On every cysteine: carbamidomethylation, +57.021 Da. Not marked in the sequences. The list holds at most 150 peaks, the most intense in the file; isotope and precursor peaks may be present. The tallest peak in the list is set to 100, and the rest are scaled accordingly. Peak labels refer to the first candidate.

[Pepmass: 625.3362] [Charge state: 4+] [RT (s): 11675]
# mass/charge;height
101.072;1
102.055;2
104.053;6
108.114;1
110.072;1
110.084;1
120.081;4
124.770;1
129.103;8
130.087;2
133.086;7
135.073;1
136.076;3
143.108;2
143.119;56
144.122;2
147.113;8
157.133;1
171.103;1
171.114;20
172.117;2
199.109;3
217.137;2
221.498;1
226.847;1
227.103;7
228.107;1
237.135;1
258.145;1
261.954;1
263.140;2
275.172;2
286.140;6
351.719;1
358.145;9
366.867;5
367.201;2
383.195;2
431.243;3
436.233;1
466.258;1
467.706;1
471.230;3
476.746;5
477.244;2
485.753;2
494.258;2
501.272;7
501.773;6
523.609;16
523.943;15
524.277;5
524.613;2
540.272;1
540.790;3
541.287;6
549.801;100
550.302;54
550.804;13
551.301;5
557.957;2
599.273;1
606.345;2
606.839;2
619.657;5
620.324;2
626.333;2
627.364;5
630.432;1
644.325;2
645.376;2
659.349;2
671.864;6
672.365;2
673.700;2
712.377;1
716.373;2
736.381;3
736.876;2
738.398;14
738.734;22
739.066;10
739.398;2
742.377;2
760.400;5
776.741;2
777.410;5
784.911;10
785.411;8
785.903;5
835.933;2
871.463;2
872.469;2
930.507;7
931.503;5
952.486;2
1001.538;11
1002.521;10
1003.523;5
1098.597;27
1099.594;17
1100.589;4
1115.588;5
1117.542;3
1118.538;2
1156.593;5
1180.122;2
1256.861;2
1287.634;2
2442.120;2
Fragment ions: 147.113 is y1 +K, 275.172 is y2 +Q, 351.719 is y6²⁺, 1001.538 is y9 +PSD, 501.272 is y9²⁺, 1098.597 is y10 +P, 549.801 is y10²⁺, 366.867 is y10³⁺, 606.345 is y11²⁺ +I, 671.864 is y12²⁺ +M, 736.381 is y13²⁺ +E, 784.911 is y14²⁺ +P, 523.609 is y14³⁺, 673.700 is y18³⁺, 738.398 is y20³⁺ +PP, 776.741 is y21³⁺ +D, 171.114 is b2 +GI, 286.140 is b3 +D, 383.195 is b4 +P, 716.373 is b7 +PHV, 930.507 is b9 +LT, 1156.593 is b11 +PE, 1287.634 is b12 +M, 644.325 is b12²⁺, 129.103 is y1-H2O, 130.087 is y1-NH3, 540.790 is y10-H2O²⁺, 541.287 is y10-NH3²⁺, 143.119 is a2, 258.145 is a3, 199.109 is int(TP), 227.103 is int(PE), 237.135 is int(HV), 358.145 is int(PEM), 431.243 is int(PPHV), 471.230 is int(PEMI), 645.376 is int(PPHVLT), 101.072 is imm. Q, 102.055 is imm. E, 104.053 is imm. M, 110.072 is imm. H, 144.122 is a2+i, 172.117 is b2+i, 228.107 is int(PE)+i, 367.201 is y10³⁺+i, 501.773 is y9²⁺+i, 523.943 is y14³⁺+i, 524.277 is y14³⁺+2i, 524.613 is y14³⁺+3i, 550.302 is y10²⁺+i, 550.804 is y10²⁺+2i, 551.301 is y10²⁺+3i, 672.365 is y12²⁺+i, 736.876 is y13²⁺+i, 738.734 is y20³⁺+i, 739.066 is y20³⁺+2i, 739.398 is y20³⁺+3i, 785.411 is y14²⁺+i, 931.503 is b9+i, 1099.594 is y10+i, 1100.589 is y10+2i
Sequence: GIDPPHVLTPEMIPPSDRASLQK [99%]
PTMs: none | Elemental formula: C110H180N30O34S | Error: +6.3 ppm | Matched intensity: 82% | Cleavages seen: 14 of 22 | Measured neutral mass: 2497.316 Da | Residues whose order the peaks leave open: G1-I2, H6-V7, L8-T9, P15-D17, R18-L21

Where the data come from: Sampled organism(s): Homo sapiens. Proteins were digested with trypsin. Fragmented by HCD.